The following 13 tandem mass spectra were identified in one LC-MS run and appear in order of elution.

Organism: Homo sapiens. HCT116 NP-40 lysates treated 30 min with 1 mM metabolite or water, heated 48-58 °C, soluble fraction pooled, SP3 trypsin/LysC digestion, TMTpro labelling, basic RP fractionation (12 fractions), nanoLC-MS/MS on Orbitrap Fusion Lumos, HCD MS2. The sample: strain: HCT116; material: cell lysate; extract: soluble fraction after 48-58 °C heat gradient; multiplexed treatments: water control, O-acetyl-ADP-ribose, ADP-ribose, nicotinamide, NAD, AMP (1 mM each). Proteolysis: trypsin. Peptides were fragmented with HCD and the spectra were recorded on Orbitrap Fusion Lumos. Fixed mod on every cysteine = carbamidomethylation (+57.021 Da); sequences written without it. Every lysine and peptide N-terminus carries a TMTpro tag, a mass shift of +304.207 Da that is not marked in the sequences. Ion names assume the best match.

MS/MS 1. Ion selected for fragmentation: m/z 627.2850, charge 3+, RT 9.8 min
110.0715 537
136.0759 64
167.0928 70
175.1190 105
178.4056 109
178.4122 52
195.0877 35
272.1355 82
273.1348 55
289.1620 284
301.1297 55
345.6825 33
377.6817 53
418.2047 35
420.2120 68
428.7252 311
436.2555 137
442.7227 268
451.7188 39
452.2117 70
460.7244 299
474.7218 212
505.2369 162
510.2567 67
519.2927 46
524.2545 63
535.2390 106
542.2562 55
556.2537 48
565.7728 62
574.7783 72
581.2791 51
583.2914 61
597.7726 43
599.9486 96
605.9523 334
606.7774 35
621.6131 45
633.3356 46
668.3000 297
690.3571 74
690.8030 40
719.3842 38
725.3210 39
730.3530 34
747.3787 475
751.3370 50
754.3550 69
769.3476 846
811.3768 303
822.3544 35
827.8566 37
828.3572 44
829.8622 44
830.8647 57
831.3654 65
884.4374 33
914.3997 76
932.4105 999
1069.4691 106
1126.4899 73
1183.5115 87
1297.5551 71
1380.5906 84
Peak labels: y1 (175.1190), y2 (289.1620), y3 (418.2047), y4 (505.2369), y5 (668.3000), y6 (769.3476), y7 (932.4105), y8 (1069.4691), y8++ (535.2390), y9 (1126.4899), y10 (1183.5115), y11 (1297.5551), b1 (436.2555), b2 (583.2914), b4 (754.3550), b5 (811.3768), b6++ (474.7218), b7++ (556.2537), b8++ (606.7774), y2-NH3 (272.1355), y6-H2O (751.3370), y7-H2O (914.3997), y12-CH4SO (1380.5906), b2-CH4SO (519.2927), b3-CH4SO (633.3356), b4-CH4SO (690.3571), b5-CH4SO (747.3787), b6-CH4SO (884.4374), b8-H2O++ (597.7726), parent-CH4SO+++ (605.9523), parent-NH3+++ (621.6131), internal GH-CO (167.0928), internal GH (195.0877), internal HY-CO (273.1348), internal HY (301.1297), imm. H (110.0715), imm. Y (136.0759)
Peptide: MM[Oxidation]NGGHYTYSENR (0.98)

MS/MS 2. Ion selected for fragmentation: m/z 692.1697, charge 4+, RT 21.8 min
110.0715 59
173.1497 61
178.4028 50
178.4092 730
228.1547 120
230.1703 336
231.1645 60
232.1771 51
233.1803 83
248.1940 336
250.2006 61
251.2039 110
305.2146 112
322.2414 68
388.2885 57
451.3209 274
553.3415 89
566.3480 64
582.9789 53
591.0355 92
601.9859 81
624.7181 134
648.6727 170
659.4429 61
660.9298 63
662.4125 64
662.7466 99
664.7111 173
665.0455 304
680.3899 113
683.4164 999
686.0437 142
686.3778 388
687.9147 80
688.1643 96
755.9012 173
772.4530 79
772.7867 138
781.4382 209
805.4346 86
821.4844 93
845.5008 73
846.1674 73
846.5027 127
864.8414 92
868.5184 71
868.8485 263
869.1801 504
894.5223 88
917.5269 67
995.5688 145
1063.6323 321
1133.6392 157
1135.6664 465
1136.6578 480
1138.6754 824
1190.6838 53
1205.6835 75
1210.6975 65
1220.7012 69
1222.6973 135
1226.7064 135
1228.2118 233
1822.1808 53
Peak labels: y1 (451.3209), y2 (566.3480), y3 (680.3899), y4 (781.4382), y5 (894.5223), y6 (995.5688), b7+++ (553.3415), b8+++ (591.0355), b9+++ (624.7181), b10+++ (662.4125), b13+++ (772.4530), parent-NH3++++ (687.9147), cleaved tag (305.2146), b10+++ isotope (662.7466), parent-NH3++++ isotope (688.1643), b13+++ isotope (772.7867)
Peptide: STGKENKITITNDK (0.90)

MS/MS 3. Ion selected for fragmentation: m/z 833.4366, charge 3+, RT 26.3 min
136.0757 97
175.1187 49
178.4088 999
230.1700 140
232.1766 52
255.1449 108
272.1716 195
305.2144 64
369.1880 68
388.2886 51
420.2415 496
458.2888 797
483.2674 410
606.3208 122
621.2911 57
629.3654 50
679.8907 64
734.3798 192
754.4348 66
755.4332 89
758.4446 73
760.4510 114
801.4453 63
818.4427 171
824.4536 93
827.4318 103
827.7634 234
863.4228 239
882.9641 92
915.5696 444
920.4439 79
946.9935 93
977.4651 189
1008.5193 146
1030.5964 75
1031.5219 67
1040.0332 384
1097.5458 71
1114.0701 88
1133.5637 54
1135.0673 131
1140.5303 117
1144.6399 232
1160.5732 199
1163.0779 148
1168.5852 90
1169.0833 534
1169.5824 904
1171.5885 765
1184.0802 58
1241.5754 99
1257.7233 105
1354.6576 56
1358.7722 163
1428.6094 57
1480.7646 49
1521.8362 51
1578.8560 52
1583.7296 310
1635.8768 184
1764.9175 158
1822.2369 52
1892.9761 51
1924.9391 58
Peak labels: y1 (175.1187), y2 (272.1716), y4 (483.2674), y5 (915.5696), y5++ (458.2888), y6 (1030.5964), y7 (1144.6399), y8 (1257.7233), y8++ (629.3654), y9 (1358.7722), y9++ (679.8907), y10 (1521.8362), y11 (1578.8560), y12 (1635.8768), y12++ (818.4427), y13 (1764.9175), y13++ (882.9641), y14 (1892.9761), y14++ (946.9935), y15++ (1040.0332), b1 (420.2415), b2 (606.3208), b3 (734.3798), b4 (863.4228), b5 (920.4439), b6 (977.4651), b7 (1140.5303), b8 (1241.5754), b9 (1354.6576), b11 (1583.7296), b12++ (1008.5193), b14++ (1114.0701), y2-NH3 (255.1449), y3-NH3 (369.1880), y15-NH3++ (1031.5219), parent-H2O+++ (827.4318), parent-NH3+++ (827.7634), imm. Y (136.0757), cleaved tag (305.2144)
Peptide: DWQEGGYTINDKPNPR (0.99)

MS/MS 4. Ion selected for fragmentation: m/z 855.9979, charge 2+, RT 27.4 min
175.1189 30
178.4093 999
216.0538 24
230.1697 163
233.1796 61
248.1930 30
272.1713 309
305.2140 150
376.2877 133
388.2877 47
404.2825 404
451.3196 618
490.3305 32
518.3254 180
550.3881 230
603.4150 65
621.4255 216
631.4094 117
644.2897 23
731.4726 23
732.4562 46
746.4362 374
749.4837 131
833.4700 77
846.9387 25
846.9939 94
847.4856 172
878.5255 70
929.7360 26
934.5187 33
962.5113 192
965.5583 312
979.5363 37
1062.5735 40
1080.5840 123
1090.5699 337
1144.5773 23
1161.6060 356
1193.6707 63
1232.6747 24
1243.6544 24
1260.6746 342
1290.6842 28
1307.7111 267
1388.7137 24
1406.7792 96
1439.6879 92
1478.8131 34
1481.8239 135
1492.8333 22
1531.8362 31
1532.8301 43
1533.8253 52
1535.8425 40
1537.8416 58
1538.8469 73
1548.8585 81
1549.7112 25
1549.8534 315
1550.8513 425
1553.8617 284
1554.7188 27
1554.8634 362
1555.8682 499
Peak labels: y1 (451.3196), y2 (550.3881), y3 (621.4255), y4 (749.4837), y5 (878.5255), y6 (965.5583), y7 (1080.5840), y8 (1193.6707), y9 (1307.7111), b1 (404.2825), b2 (518.3254), b3 (631.4094), b4 (746.4362), b5 (833.4700), b6 (962.5113), b7 (1090.5699), b8 (1161.6060), b9 (1260.6746), y4-H2O (731.4726), y4-NH3 (732.4562), y7-H2O (1062.5735), y9-NH3 (1290.6842), b8-NH3 (1144.5773), b9-NH3 (1243.6544), a1 (376.2877), a2 (490.3305), a3 (603.4150), a6 (934.5187), a9 (1232.6747), parent-H2O++ (846.9939), parent-NH3++ (847.4856), cleaved tag (305.2140)
Peptide: VNLDSEQAVK (0.99)

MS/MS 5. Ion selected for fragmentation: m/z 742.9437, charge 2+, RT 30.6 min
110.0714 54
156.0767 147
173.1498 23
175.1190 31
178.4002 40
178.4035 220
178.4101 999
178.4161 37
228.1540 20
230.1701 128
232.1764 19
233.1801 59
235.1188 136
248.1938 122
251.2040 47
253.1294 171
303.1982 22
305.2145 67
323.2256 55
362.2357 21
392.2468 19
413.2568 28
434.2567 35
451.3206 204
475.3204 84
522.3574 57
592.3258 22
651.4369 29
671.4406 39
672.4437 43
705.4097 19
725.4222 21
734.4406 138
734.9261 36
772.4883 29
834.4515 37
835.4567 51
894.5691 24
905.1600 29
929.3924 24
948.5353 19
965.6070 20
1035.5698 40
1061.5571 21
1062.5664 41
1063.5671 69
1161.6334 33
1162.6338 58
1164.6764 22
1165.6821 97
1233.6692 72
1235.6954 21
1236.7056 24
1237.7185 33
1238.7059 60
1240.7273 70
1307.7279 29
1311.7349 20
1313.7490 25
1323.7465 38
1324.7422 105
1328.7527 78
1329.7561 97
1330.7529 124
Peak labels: y1 (451.3206), y3 (651.4369), b1 (392.2468), b3 (592.3258), b4 (705.4097), b5 (834.4515), cleaved tag (305.2145)
Peptide: SEALESIK (0.90)

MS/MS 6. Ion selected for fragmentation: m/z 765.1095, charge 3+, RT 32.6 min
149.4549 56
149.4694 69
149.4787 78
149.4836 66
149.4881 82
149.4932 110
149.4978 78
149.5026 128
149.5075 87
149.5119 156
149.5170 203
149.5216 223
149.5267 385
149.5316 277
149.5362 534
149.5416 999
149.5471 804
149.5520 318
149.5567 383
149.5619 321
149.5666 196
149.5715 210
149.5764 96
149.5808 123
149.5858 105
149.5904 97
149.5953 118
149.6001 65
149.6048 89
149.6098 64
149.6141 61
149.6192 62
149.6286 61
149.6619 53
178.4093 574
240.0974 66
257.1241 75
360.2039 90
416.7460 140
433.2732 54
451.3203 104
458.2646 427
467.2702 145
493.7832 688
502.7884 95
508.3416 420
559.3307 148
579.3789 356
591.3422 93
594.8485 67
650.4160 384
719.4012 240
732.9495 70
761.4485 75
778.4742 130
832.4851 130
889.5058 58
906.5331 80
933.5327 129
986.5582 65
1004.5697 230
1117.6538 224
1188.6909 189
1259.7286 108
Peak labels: y1 (451.3203), y2 (508.3416), y3 (579.3789), y4 (650.4160), y5 (778.4742), y6 (906.5331), b1 (433.2732), b3 (591.3422), b4 (719.4012), b5 (832.4851), b6 (933.5327), b7 (1004.5697), b8 (1117.6538), b9 (1188.6909), b10 (1259.7286), y5-NH3 (761.4485), y6-NH3 (889.5058), b7-H2O (986.5582)
Peptide: QSAQLTALAAQQQAAGK (0.99)

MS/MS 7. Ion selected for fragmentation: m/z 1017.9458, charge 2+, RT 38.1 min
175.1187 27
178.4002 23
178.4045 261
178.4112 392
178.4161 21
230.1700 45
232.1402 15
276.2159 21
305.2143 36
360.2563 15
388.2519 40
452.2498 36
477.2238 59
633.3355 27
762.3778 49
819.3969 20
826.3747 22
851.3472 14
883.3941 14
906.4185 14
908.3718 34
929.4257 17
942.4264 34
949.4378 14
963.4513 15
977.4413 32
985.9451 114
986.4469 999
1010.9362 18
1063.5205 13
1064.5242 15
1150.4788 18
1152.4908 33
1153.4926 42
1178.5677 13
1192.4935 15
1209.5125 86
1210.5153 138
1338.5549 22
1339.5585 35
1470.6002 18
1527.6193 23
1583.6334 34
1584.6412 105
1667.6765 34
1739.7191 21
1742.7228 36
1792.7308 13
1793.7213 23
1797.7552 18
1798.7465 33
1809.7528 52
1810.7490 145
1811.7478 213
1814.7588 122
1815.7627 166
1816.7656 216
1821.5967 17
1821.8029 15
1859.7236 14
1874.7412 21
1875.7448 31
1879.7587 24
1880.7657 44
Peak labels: y1 (175.1187), y2 (232.1402), y4 (477.2238), y8 (851.3472), y9 (908.3718), y11 (1152.4908), y12 (1209.5125), y13 (1338.5549), y16 (1583.6334), b1 (452.2498), b5 (826.3747), b6 (883.3941), y12-NH3 (1192.4935), b4-CH4SO (633.3355), b5-CH4SO (762.3778), b6-CH4SO (819.3969), b8-CH4SO (1063.5205), parent-CH4SO++ (985.9451), cleaved tag (305.2143), b8-CH4SO isotope (1064.5242), y11 isotope (1153.4926), y13 isotope (1339.5585)
Peptide: M[Oxidation]GGMEGPFGGGMENMGR (0.90)

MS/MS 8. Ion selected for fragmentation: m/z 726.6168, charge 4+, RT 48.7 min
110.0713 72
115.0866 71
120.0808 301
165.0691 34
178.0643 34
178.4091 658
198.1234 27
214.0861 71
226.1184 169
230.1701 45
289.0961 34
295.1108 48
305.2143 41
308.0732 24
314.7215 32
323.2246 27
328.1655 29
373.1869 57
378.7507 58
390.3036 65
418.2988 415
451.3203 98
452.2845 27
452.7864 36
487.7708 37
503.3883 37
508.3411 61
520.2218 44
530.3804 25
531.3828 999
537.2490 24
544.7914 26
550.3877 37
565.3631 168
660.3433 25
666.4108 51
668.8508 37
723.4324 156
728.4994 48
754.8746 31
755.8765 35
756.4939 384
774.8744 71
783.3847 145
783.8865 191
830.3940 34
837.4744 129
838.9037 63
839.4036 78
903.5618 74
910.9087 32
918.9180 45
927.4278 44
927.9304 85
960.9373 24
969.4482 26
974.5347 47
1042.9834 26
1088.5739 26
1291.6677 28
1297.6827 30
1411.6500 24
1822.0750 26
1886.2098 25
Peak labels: y1 (451.3203), y2 (508.3411), y3 (565.3631), y4 (666.4108), y5 (723.4324), y6 (837.4744), y7 (974.5347), y7++ (487.7708), y8 (1088.5739), y8++ (544.7914), y10++ (668.8508), y12++ (754.8746), y13++ (783.3847), y15++ (927.4278), b1 (418.2988), b2 (531.3828), b4 (756.4939), b5 (903.5618), y10-NH3++ (660.3433), y13-NH3++ (774.8744), y14-NH3++ (838.9037), y15-NH3++ (918.9180), a1 (390.3036), a2 (503.3883), a4 (728.4994), internal PQ-CO (198.1234), internal PQ (226.1184), internal CQ (289.0961), internal FM[Oxidation] (295.1108), internal M[Oxidation]C (308.0732), internal PQF (373.1869), internal PQFM[Oxidation] (520.2218), imm. H (110.0713), imm. F (120.0808), cleaved tag (305.2143), y13++ isotope (783.8865), y14-NH3++ isotope (839.4036), y15++ isotope (927.9304)
Peptide: IIPQFM[Oxidation]CQGGDFTNHNGTGGK (0.99)

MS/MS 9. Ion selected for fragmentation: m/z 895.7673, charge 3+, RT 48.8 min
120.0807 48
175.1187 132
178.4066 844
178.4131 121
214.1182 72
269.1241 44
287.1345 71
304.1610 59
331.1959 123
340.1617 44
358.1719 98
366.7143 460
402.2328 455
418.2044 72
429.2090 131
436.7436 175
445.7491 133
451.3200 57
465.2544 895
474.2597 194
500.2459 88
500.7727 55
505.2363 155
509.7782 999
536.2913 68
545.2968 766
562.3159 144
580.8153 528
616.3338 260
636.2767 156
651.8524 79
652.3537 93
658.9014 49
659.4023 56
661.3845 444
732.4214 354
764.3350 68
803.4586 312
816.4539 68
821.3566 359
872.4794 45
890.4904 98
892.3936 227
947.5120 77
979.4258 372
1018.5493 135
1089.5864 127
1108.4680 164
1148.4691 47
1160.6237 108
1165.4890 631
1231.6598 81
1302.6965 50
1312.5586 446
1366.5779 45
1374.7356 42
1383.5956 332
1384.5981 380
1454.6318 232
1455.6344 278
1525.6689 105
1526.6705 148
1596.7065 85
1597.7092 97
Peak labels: y1 (175.1187), y2 (304.1610), y3 (418.2044), y4 (505.2363), y5 (636.2767), y6 (764.3350), y7 (821.3566), y8 (892.3936), y9 (979.4258), y10 (1108.4680), y11 (1165.4890), y12 (1312.5586), y13 (1383.5956), y14 (1454.6318), y15 (1525.6689), y16 (1596.7065), b3 (562.3159), b4 (661.3845), b5 (732.4214), b6 (803.4586), b7 (890.4904), b8 (947.5120), b9 (1018.5493), b10 (1089.5864), b11 (1160.6237), b12 (1231.6598), b13 (1302.6965), y2-NH3 (287.1345), y11-NH3 (1148.4691), y13-NH3 (1366.5779), b7-H2O (872.4794), internal AAA (214.1182), imm. F (120.0807), y13 isotope (1384.5981), y14 isotope (1455.6344), y15 isotope (1526.6705), y16 isotope (1597.7092)
Peptide: GEAVAASGAAAAAAFGESAGQMSNER (0.99)

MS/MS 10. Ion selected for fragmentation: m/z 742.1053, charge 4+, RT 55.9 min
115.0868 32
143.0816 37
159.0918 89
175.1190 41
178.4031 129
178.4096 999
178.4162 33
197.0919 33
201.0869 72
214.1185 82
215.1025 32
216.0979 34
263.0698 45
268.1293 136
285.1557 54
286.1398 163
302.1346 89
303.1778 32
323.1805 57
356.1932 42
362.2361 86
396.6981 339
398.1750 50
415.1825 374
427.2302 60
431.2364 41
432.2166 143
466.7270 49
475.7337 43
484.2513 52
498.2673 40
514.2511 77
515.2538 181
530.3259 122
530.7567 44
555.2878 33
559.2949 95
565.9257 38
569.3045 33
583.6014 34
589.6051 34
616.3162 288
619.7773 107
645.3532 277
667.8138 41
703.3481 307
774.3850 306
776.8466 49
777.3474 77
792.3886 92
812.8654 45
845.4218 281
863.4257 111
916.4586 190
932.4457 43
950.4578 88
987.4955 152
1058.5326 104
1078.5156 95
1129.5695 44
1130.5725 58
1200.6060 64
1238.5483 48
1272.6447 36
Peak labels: y1 (175.1190), y2 (303.1778), y3 (431.2364), y5 (559.2949), y6 (616.3162), y7 (703.3481), y8 (774.3850), y9 (845.4218), y10 (916.4586), y11 (987.4955), y12 (1058.5326), y13 (1129.5695), y14 (1200.6060), b1 (362.2361), b3 (530.3259), b4 (645.3532), b5 (792.3886), b6 (863.4257), b7 (950.4578), b8 (1078.5156), b9 (1238.5483), b7-H2O (932.4457), internal AA-CO (115.0868), internal AA (143.0816), internal AAA (214.1185), internal SQ (216.0979), internal DM[Oxidation] (263.0698), internal AAAA (285.1557), imm. W (159.0918), y13 isotope (1130.5725)
Peptide: GPADM[Oxidation]ASQCWGAAAAAAAAAAASGGAQQR (0.99)

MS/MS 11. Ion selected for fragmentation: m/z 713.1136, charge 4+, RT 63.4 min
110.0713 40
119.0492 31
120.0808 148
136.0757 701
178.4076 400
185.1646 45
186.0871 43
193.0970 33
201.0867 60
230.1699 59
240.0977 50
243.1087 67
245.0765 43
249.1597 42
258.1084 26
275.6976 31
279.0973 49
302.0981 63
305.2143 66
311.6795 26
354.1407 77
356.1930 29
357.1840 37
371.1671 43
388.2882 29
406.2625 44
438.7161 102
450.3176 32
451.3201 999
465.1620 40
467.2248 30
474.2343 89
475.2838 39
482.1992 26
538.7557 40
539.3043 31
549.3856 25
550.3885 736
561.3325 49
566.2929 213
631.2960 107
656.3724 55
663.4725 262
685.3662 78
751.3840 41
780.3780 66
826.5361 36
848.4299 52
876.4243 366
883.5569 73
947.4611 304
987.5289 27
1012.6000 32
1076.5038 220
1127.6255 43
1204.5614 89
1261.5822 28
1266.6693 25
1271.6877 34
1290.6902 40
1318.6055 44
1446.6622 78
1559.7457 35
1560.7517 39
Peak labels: y1 (451.3201), y2 (550.3885), y2++ (275.6976), y3 (663.4725), y4 (826.5361), y5 (883.5569), y6 (1012.6000), y7 (1127.6255), y8 (1290.6902), b1 (406.2625), b2 (566.2929), b4 (876.4243), b5 (947.4611), b6 (1076.5038), b7 (1204.5614), b8 (1261.5822), b9 (1318.6055), b10 (1446.6622), b11 (1559.7457), a3 (685.3662), a4 (848.4299), internal QG (186.0871), internal AE (201.0867), internal EQ-H2O (240.0977), internal QGG (243.1087), internal DE (245.0765), internal EQ (258.1084), internal YD (279.0973), internal DEG (302.0981), internal GGQI (356.1930), internal QGGQ (371.1671), internal YDEG (465.1620), imm. F (120.0808), imm. Y (136.0757), cleaved tag (305.2143), b11 isotope (1560.7517)
Peptide: TCFYAEQGGQIYDEGYLVK (0.99)

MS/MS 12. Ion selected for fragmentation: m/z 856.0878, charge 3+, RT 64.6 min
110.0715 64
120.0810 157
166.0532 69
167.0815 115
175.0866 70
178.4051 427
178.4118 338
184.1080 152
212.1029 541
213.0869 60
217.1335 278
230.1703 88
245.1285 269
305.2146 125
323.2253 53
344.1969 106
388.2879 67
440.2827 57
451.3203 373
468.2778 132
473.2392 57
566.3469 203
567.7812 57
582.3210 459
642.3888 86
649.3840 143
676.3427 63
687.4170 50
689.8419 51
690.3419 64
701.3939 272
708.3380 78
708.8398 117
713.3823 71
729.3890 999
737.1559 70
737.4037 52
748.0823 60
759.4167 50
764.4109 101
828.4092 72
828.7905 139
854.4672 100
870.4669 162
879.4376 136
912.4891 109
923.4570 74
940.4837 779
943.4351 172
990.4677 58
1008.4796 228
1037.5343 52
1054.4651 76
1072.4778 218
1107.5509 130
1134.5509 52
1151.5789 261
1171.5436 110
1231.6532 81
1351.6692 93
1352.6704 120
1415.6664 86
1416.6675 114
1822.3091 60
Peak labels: y1 (451.3203), y2 (566.3469), y3 (713.3823), y4 (828.4092), y5 (943.4351), y6 (1072.4778), y7 (1171.5436), y9 (1415.6664), y9++ (708.3380), b1 (468.2778), b2 (582.3210), b3 (729.3890), b5 (940.4837), b6 (1037.5343), b7 (1151.5789), y3-CH4SO (649.3840), y4-CH4SO (764.4109), y5-CH4SO (879.4376), y6-CH4SO (1008.4796), y6-H2O (1054.4651), y7-CH4SO (1107.5509), y9-CH4SO (1351.6692), y9-CH4SO++ (676.3427), b5-NH3 (923.4570), b7-NH3 (1134.5509), a1 (440.2827), a3 (701.3939), a5 (912.4891), internal PN-CO (184.1080), internal PN (212.1029), internal FP-CO (217.1335), internal FP (245.1285), internal PFV (344.1969), internal PFVE (473.2392), imm. F (120.0810), cleaved tag (305.2146), y9++ isotope (708.8398), y9-CH4SO isotope (1352.6704), y9 isotope (1416.6675)
Peptide: YNFPNPNPFVEDDM[Oxidation]DK (0.99)

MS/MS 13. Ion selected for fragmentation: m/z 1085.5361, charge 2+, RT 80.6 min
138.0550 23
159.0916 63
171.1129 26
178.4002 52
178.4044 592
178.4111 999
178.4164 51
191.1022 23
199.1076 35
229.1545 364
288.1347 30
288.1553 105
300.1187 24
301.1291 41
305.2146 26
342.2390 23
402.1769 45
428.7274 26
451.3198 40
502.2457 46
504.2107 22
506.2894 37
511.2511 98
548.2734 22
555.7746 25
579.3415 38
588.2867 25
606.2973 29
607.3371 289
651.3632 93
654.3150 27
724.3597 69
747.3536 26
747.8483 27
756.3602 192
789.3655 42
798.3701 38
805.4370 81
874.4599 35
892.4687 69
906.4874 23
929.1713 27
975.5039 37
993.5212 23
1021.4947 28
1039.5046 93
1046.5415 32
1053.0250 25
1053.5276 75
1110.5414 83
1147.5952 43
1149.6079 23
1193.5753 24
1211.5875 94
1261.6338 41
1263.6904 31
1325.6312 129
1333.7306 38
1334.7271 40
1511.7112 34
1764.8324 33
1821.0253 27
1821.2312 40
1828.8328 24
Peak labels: y2 (229.1545), y3 (342.2390), b3 (506.2894), b4 (607.3371), b6 (805.4370), b7 (892.4687), b8 (1039.5046), b9 (1110.5414), b10 (1211.5875), b11 (1325.6312), b12 (1511.7112), b15 (1828.8328), b7-H2O (874.4599), b8-CH4SO (975.5039), b8-H2O (1021.4947), b9-CH4SO (1046.5415), b10-CH4SO (1147.5952), b10-H2O (1193.5753), b11-CH4SO (1261.6338), b15-CH4SO (1764.8324), a4 (579.3415), internal TNW (402.1769), internal WTSE (504.2107), imm. W (159.0916), cleaved tag (305.2146)
Peptide: SGGTPTSM[Oxidation]ATNWTSEIPL (0.99)